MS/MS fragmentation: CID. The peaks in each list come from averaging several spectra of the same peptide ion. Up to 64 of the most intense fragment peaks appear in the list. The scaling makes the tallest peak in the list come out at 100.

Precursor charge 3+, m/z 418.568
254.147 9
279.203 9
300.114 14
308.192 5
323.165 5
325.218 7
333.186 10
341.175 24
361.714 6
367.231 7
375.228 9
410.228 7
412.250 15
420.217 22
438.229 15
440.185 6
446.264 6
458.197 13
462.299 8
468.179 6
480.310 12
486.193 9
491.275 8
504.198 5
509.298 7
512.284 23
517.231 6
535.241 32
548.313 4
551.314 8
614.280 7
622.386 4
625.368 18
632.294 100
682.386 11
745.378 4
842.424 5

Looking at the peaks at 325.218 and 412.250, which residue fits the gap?
With a residue mass of 87.032, serine (S) matches the gap of 87.032.

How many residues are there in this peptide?
Its length is 11 residues.

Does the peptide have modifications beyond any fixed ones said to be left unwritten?
No modifications to list.

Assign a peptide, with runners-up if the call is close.
VKPSPLPDSWK
Assignment confidence: 99%
Other contenders: nothing close

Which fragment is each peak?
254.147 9 none
279.203 9 none
300.114 14 internal PDS
308.192 5 b3-17
323.165 5 none
325.218 7 b3
333.186 10 y2
341.175 24 none
361.714 6 none
367.231 7 none
375.228 9 none
410.228 7 internal KPSP
412.250 15 b4
420.217 22 y3
438.229 15 none
440.185 6 none
446.264 6 none
458.197 13 none
462.299 8 none
468.179 6 none
480.310 12 none
486.193 9 internal PDSW
491.275 8 none
504.198 5 none
509.298 7 b5
512.284 23 none
517.231 6 y4-18
535.241 32 y4
548.313 4 none
551.314 8 none
614.280 7 y5-18
622.386 4 b6
625.368 18 none
632.294 100 y5
682.386 11 none
745.378 4 y6
842.424 5 y7

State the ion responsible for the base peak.
The m/z 632.294 peak is y5, meaning the last 5 residues (PDSWK), charge 1+.